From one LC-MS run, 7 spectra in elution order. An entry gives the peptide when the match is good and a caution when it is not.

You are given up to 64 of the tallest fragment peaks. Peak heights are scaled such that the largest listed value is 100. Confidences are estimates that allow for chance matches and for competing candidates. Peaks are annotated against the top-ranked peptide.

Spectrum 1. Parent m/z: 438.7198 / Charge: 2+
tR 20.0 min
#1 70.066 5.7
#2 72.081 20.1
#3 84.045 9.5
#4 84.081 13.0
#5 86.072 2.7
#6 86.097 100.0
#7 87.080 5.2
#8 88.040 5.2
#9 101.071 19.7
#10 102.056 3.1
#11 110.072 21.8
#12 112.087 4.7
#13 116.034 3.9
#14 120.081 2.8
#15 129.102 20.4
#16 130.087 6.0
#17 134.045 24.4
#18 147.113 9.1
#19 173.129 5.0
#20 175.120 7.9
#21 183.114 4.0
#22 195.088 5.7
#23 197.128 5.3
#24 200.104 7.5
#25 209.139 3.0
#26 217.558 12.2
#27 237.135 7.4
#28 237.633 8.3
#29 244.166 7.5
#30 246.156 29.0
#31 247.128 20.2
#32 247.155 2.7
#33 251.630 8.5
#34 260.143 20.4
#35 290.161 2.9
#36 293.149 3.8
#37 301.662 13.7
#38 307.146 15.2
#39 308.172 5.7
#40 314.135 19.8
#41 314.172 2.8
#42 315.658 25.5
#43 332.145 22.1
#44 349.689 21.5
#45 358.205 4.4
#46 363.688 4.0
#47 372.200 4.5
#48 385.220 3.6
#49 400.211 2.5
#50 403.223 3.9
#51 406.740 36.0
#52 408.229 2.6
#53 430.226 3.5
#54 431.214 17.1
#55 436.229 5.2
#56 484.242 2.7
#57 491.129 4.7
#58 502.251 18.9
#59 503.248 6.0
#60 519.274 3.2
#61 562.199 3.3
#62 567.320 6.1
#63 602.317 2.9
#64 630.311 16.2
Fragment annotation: imm(V) (72.081) | imm(Q-NH3) (84.045) | imm(L/I) (86.097) | imm(D) (88.040) | imm(Q) (101.071) | imm(H) (110.072) | y1-H2O (116.034) | y1 (134.045) | b2 (195.088) | internal-AQ (200.104) | internal-HV-CO (209.139) | internal-HV (237.135) | y2 (247.128) | b5++ (251.630) | b6-NH3++ (307.146) | internal-HVA (308.172) | b3-H2O (314.135) | b6++ (315.658) | b3 (332.145) | b7-NH3++ (363.688) | b7++ (372.200) | a4 (403.223) | b4 (431.214) | internal-HVAQ (436.229) | b5-H2O (484.242) | b5 (502.251) | a6 (602.317) | b6 (630.311)
Interpretation: GHHVAQLD (probable, 95%)
Precursor mass error: +0.1 ppm

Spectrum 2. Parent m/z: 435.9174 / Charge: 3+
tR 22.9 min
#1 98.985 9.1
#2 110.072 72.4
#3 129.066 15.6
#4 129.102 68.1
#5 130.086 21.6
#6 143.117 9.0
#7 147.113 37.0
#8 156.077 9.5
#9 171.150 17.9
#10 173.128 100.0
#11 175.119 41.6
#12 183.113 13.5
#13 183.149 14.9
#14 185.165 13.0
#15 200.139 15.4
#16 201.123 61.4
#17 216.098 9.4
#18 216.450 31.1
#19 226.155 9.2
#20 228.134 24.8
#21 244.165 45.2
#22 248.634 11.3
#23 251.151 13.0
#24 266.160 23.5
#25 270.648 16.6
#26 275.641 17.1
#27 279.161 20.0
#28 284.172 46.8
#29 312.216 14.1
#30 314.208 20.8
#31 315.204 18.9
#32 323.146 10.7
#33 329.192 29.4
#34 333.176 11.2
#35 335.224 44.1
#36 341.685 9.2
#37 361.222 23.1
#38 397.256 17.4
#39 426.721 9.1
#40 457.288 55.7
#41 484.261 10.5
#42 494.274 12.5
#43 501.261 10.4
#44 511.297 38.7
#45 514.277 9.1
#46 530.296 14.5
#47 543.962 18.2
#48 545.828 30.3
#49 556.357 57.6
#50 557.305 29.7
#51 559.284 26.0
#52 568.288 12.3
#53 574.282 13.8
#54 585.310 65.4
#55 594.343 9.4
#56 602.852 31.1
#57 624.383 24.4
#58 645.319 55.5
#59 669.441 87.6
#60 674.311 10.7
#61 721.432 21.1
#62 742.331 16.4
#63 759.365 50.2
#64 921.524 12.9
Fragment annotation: imm(H) (110.072) | y1-H2O (129.102) | y1-NH3 (130.086) | y1 (147.113) | b2 (216.098) | b5-H2O++ (248.634) | y2-H2O (266.160) | y2 (284.172) | b7-NH3++ (333.176) | b7++ (341.685) | y6++ (361.222) | y3 (397.256) | y4-NH3 (494.274) | y4 (511.297) | b5 (514.277) | y10++ (545.828) | b6-NH3 (568.288) | b6 (585.310) | y11++ (602.852) | y5 (624.383) | y6 (721.432)
Interpretation: TNAR[+14.0157]GAPLNIHK (probable, 85%)
Precursor mass error: -0.7 ppm

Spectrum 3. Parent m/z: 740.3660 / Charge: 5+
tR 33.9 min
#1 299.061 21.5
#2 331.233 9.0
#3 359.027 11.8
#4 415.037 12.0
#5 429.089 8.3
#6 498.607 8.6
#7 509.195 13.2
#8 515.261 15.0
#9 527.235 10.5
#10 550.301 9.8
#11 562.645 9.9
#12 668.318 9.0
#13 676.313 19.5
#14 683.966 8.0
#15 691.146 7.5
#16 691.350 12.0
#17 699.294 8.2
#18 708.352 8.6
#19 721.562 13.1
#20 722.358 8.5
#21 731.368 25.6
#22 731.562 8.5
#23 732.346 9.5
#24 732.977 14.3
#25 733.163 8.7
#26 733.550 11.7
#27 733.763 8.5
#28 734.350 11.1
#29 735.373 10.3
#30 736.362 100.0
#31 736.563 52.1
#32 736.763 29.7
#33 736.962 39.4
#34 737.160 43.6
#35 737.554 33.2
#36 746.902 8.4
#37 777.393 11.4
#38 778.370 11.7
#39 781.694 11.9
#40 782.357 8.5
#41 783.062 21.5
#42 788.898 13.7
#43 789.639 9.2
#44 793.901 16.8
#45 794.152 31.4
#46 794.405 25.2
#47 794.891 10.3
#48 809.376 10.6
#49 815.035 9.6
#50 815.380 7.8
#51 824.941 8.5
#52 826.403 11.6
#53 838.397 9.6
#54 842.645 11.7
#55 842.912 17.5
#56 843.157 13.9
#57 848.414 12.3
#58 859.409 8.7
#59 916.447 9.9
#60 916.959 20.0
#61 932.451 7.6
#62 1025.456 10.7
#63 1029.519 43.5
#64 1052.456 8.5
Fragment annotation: y3 (331.233) | b5-H2O (509.195) | y10++ (515.261) | b10++ (527.235) | y16+++ (550.301) | b20+++ (683.966) | y21+++ (731.368) | parent-H2O^5 (736.763) | parent-NH3^5 (736.962) | parent-NH3^5 isotope (737.160) | y14++ (746.902) | b23+++ (781.694) | b8 (809.376) | y16++ (824.941) | y9 (932.451) | b20++ (1025.456) | y10 (1029.519)
Interpretation: EDGN[-17.0265]KPGKEDGNKPGKEDGNGVHVVKPGDTVNDIAK (outside chance, 15%); else EDGNKPGKEDGN[-17.0265]KPGKEDGNGVHVVKPGDTVNDIAK (outside chance, 10%); else EDGNKPGKEDGNKPGKEDGN[-17.0265]GVHVVKPGDTVNDIAK (outside chance, 10%)
The doubt is over which residue is modified.

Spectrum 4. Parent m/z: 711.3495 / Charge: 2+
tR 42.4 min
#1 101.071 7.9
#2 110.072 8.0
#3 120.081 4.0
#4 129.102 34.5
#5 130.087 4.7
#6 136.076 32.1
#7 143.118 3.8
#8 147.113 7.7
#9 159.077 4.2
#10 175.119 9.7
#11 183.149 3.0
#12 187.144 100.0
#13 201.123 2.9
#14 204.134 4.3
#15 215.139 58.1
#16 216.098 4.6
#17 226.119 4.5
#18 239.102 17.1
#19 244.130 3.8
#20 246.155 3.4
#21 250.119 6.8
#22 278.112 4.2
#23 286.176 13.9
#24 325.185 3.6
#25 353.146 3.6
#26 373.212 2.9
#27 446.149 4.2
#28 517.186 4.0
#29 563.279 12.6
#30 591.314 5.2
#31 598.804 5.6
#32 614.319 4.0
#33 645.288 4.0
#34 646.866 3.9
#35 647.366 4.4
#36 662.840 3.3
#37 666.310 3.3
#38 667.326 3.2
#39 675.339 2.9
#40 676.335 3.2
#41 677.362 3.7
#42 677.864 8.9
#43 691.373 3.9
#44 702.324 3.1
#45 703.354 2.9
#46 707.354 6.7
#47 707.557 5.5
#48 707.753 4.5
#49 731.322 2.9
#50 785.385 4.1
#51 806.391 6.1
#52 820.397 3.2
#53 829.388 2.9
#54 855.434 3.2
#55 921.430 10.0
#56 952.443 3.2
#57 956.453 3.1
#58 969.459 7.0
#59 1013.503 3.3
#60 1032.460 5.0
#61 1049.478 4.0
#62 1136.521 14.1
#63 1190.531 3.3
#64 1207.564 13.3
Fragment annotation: imm(Q) (101.071) | imm(Y) (136.076) | internal-AS (159.077) | a2 (187.144) | b2 (215.139) | internal-SQ (216.098) | y2 (239.102) | internal-DK (244.130) | internal-NY-CO (250.119) | internal-NY (278.112) | b3 (286.176) | internal-PLN (325.185) | y3 (353.146) | b4 (373.212) | internal-SQDD (446.149) | y5 (563.279) | y6 (691.373) | b7 (731.322) | y7 (806.391) | y8 (921.430) | b9 (956.453) | y9-NH3 (1032.460) | y9 (1049.478) | y10 (1136.521) | y11-NH3 (1190.531) | y11 (1207.564)
Interpretation: TLASQDDKPLNYG (secure, 99%)
Precursor mass error: +0.7 ppm

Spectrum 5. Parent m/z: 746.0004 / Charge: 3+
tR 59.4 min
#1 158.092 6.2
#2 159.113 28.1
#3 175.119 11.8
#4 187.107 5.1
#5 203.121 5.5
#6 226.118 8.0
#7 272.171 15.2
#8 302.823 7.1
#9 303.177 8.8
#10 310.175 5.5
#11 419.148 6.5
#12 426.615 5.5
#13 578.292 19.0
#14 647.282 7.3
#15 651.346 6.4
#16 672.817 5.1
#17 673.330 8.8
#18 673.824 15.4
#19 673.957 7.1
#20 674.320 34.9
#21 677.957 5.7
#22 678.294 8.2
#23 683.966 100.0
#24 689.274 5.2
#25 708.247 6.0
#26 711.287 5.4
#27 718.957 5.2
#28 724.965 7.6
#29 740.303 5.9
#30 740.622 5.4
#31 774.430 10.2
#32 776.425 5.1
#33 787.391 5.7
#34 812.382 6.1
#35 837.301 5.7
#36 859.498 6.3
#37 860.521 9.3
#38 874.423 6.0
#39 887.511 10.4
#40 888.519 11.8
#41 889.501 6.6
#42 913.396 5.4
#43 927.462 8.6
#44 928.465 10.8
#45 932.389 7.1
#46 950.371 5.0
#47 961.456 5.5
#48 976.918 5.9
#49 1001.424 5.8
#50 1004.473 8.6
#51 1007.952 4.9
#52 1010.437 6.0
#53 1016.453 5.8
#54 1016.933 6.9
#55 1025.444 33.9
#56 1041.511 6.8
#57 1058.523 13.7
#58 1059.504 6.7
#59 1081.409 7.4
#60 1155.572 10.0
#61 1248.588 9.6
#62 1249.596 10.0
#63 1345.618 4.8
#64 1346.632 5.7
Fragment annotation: y1-NH3 (158.092) | a2 (159.113) | y1 (175.119) | b2 (187.107) | y11++ (578.292) | y6 (674.320) | y18+++ (683.966) | y7 (787.391) | b7 (837.301) | y8 (874.423) | b8 (950.371) | y9 (961.456) | y17++ (976.918) | y18-H2O++ (1016.453) | y18-NH3++ (1016.933) | y18++ (1025.444) | y10-NH3 (1041.511) | y10 (1058.523) | b9 (1081.409) | y11 (1155.572)
Interpretation: SVPQEEEIMPPSSLPSNNSR with a calcium ion in place of two protons (+37.947 Da) (unlocalised) (probable, 90%)

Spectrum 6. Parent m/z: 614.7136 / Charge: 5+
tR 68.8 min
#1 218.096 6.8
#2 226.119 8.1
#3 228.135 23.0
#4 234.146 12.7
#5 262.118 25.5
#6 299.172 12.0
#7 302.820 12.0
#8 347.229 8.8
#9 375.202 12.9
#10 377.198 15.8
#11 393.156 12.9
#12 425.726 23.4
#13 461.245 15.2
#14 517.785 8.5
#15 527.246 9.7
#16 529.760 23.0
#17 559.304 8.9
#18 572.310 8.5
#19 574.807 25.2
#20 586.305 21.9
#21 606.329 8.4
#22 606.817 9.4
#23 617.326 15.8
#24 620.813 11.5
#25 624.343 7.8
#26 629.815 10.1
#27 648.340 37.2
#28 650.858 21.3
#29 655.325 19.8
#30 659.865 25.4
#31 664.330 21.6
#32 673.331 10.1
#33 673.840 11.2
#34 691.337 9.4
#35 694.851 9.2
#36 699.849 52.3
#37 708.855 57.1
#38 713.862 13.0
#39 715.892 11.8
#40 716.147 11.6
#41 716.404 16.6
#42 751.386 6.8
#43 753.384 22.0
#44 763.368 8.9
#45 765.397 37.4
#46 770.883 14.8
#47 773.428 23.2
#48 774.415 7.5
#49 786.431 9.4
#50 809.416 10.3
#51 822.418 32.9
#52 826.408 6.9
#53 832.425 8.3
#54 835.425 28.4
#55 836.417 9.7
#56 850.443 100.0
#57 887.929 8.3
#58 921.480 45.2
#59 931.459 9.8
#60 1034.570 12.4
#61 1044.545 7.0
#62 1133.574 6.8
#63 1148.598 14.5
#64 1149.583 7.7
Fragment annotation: internal-LN (228.135) | y2 (234.146) | internal-FN (262.118) | internal-ALN (299.172) | y3 (347.229) | internal-FNI (375.202) | y7++ (377.198) | internal-NMF (393.156) | y8++ (425.726) | y9++ (461.245) | y10++ (517.785) | b8++ (529.760) | y5 (559.304) | y11++ (574.807) | b9++ (586.305) | b10-H2O++ (620.813) | b11-H3PO4++ (624.343) | b10++ (629.815) | y12++ (648.340) | b12-H3PO4++ (659.865) | b11-H2O++ (664.330) | b11++ (673.331) | b12-H2O++ (699.849) | b12++ (708.855) | y13++ (713.862) | b13-H3PO4++ (716.404) | y7 (753.384) | b13++ (765.397) | y14++ (770.883) | b14-H3PO4++ (773.428) | b14++ (822.418) | y8-H2O (832.425) | y8 (850.443) | b15++ (887.929) | y9 (921.480) | y10 (1034.570) | y11 (1148.598)
Interpretation: LKNRHS[+79.9663]LEISSALNMFNIAPHGPDISK (probable, 90%)
Precursor mass error: +1.6 ppm

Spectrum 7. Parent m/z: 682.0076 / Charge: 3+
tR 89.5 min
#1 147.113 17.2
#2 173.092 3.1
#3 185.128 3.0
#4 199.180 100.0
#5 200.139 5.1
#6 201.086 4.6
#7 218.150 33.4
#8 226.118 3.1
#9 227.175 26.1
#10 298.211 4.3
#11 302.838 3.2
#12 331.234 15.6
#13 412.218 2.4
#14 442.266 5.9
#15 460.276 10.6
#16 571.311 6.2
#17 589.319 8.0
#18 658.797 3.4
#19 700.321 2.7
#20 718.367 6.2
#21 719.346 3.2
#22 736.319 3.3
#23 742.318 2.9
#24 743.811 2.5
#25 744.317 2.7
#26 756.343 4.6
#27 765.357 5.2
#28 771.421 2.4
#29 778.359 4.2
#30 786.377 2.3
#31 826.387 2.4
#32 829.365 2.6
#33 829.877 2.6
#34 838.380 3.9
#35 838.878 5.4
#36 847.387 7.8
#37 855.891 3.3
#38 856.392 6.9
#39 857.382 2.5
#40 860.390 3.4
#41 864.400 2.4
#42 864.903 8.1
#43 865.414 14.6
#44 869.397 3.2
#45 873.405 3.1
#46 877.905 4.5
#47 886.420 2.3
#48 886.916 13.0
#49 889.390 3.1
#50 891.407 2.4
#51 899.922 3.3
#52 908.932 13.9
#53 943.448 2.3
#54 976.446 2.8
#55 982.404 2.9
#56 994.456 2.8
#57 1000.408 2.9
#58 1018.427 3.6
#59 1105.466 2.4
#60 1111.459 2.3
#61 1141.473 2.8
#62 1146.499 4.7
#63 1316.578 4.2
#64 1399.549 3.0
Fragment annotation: y1 (147.113) | internal-AE-CO (173.092) | internal-IA (185.128) | a2 (199.180) | y2-H2O (200.139) | internal-AE (201.086) | y2 (218.150) | b2 (227.175) | b3 (298.211) | y3 (331.234) | y4-H2O (442.266) | y4 (460.276) | y5-H2O (571.311) | y5 (589.319) | y6 (718.367) | y15-H2O++ (864.903) | y8 (1018.427) | y9 (1146.499)
Interpretation: LIAEGTVTLQEFEEEIAK + an aluminium ion in place of three protons (+23.958 Da) (site open) (probable, 90%)

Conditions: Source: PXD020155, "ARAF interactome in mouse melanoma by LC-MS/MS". The sample was sourced from Mus musculus. Conditions of this sample: strain: NRAS-mutated mouse melanoma cells; material: cultured melanoma cells; medium: HAM F-12 with 10% fetal bovine serum; extract: anti-ARAF immunoprecipitation, on-bead tryptic digest. Protease: trypsin. The spectra come from Q Exactive HF-X, and fragmentation was by HCD.